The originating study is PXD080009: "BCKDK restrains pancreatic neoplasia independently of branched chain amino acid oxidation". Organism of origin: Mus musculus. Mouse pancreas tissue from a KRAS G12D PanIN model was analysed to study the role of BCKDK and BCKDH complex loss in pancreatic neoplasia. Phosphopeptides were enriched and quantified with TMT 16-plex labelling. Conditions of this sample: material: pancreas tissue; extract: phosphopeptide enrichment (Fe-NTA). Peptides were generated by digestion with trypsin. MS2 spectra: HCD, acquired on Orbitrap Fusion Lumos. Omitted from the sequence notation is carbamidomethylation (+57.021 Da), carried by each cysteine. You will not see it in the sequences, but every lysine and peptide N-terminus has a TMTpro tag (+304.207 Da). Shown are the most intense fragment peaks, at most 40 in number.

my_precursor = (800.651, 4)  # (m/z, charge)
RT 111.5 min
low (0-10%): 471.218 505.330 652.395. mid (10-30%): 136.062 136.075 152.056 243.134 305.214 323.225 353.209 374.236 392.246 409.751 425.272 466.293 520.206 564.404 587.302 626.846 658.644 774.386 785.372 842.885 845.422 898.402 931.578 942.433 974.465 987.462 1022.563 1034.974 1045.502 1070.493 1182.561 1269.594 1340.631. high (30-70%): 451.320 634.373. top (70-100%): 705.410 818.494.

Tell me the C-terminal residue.
Arginine, symbol R.

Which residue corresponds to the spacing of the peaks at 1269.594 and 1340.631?
The spacing comes out at 71.037. That corresponds to alanine (A), residue mass 71.037.

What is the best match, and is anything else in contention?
{"SIEALLEAGQAQDTQASHAEANQQQTR": "99%"}

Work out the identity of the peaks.
int. IE	243.134
tag ion	305.214
b1+	392.246
b2+	505.330
b3+	634.373
b4+	705.410
y6+	774.386
y14++	785.372
b5+	818.494
y15++	842.885
y7+	845.422
y16-NH3++	898.402
b6+	931.578
y17++	942.433
y8+	974.465
y19++	1034.974
y9+	1045.502
y20++	1070.493
y10+	1182.561
y11+	1269.594
y12+	1340.631

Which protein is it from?
Ribosome-binding protein 1 (Rrbp1, Q99PL5), residues 1162 to 1188 (not unique: other genes encoding it, 1).

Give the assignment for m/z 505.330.
The annotation at m/z 505.330 is b2+, which stands for the first 2 residues (SI), charge 1+.

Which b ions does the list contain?
b1, b2, b3, b4, b5 and b6.

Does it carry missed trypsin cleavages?
None were missed.